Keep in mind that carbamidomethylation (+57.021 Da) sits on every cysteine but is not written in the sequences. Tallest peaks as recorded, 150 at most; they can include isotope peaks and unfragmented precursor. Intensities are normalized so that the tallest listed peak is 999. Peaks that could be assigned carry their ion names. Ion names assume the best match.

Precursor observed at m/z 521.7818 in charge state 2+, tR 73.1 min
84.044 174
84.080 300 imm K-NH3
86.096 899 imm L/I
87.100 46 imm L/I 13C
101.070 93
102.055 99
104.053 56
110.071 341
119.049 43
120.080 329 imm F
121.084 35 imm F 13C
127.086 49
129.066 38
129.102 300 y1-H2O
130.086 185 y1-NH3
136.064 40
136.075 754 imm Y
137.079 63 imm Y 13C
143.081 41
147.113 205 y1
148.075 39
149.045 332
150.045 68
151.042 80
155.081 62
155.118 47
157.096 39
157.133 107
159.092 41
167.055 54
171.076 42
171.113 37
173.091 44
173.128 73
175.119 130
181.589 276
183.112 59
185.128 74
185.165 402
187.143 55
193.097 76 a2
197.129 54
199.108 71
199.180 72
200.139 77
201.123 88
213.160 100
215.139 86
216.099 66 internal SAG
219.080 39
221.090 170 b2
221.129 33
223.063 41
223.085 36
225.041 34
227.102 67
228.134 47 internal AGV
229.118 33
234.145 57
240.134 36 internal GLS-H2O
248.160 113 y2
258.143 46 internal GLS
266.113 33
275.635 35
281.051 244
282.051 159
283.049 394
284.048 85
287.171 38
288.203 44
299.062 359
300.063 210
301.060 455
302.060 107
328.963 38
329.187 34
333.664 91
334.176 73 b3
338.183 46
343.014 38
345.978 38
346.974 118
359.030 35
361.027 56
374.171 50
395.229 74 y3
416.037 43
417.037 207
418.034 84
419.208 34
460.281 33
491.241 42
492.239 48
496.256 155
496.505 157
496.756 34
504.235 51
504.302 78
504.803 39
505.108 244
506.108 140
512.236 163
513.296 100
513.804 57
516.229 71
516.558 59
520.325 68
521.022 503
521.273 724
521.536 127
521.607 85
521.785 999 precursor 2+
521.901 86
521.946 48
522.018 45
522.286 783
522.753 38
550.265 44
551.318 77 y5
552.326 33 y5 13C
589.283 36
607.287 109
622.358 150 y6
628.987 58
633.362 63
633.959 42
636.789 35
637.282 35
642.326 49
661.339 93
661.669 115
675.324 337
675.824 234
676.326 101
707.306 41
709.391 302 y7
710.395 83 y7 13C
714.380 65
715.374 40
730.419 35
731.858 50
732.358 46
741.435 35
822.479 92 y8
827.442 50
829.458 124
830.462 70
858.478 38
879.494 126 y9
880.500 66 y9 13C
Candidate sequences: {"YGLSAGVFTK": "99%"}
PTMs: none
Chemical formula: C49H75N11O14
Calculated monoisotopic mass: 1041.5495 Da
Backbone bonds with an ion: 8 of 9
Protein match: Aldehyde dehydrogenase 1A1 (ALDH1A1, P00352)
Location: 426-435
Organism: Homo sapiens
Precursor neutral mass: 1041.549 Da
Specificity: one end was not made by the enzyme

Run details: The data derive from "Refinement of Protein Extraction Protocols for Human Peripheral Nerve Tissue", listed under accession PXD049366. The origin of the sample is Homo sapiens. Sample details: material: sural nerve tissue, fresh frozen; extract: RIPA buffer then 8 M urea, Bullet Blender; dose: 4700 µg tissue. Protease for the digest: trypsin. Mass spectrometer Orbitrap Eclipse, fragmentation HCD.